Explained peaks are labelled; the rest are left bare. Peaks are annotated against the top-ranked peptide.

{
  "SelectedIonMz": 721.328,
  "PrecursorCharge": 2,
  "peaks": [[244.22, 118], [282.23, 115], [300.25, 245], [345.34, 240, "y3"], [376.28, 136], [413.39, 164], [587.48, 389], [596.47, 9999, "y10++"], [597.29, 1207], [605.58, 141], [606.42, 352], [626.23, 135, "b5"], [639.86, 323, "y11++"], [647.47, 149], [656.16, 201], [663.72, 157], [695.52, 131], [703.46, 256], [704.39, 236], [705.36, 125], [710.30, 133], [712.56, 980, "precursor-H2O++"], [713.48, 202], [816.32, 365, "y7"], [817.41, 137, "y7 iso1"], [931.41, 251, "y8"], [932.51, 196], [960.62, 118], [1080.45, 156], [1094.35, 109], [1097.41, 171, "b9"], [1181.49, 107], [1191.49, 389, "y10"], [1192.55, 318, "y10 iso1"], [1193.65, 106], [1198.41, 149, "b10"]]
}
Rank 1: YSPYDNDEITPK
Estimated probability: 0.99
PTMs: none
Molecular formula: C64H92N14O24
Precursor neutral mass: 1440.641 Da
Residues the ladder does not order: P3-Y4, N6-I9, P11-K12

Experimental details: Species listed for the study: Bathymodiolus thermophilus and Bathymodiolus azoricus. Conditions of this sample: material: gill tissue. The proteins underwent trypsin digestion. Fragment m/z values are accurate only to about 0.5.